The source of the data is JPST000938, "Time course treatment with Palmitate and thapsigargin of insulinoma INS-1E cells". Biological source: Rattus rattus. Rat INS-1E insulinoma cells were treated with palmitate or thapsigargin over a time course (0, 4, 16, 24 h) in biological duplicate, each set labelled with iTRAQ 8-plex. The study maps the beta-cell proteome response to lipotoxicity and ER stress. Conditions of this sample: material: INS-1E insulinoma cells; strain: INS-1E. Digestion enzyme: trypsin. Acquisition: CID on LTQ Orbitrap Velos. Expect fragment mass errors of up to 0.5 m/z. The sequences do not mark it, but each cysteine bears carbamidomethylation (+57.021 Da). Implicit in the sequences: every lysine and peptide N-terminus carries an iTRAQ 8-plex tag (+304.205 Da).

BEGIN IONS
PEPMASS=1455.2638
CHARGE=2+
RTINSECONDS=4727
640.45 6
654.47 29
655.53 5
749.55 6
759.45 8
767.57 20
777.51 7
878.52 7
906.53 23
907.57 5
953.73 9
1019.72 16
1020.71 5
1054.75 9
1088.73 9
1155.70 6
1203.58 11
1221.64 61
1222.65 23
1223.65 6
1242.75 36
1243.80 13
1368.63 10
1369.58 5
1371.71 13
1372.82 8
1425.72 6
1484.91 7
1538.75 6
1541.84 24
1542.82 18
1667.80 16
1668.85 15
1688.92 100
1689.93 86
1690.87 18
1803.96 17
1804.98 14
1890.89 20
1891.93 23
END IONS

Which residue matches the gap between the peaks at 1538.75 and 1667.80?
The step is 129.05; glutamate (E) has residue mass 129.04 and matches it.

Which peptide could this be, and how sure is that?
TFSHELSDFGLESTTGEIPVVAIR
Certainty: almost certain, 99%
Close rivals: none in contention

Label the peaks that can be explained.
- y6, 654.47
- y7, 767.57
- y9, 953.73
- y10, 1054.75
- y11, 1155.70
- y12, 1242.75
- y13, 1371.71
- y14, 1484.91
- y15, 1541.84
- y16, 1688.92
- y17, 1803.96
- y18, 1890.89
- b3, 640.45
- b4, 777.51
- b5, 906.53
- b6, 1019.72
- b8, 1221.64
- b9, 1368.63
- b10, 1425.72
- b11, 1538.75
- b12, 1667.80
- b4-H2O, 759.45
- b7-H2O, 1088.73
- b8-H2O, 1203.58
- y6 13C, 655.53
- b5 13C, 907.57
- b6 13C, 1020.71
- b8 13C, 1222.65
- y12 13C, 1243.80
- b9 13C, 1369.58
- y13 13C, 1372.82
- y15 13C, 1542.82
- b12 13C, 1668.85
- y16 13C, 1689.93
- y17 13C, 1804.98
- y18 13C, 1891.93

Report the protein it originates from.
Protein disulfide-isomerase A3 (Pdia3, P11598, Rattus norvegicus), residues 306 to 329.

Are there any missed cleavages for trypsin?
Missed cleavages: none.

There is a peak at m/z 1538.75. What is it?
It is b11 at m/z 1538.75: the first 11 residues (TFSHELSDFGL), charge 1+.

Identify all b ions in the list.
b3, b4, b5, b6, b8, b9, b10, b11 and b12.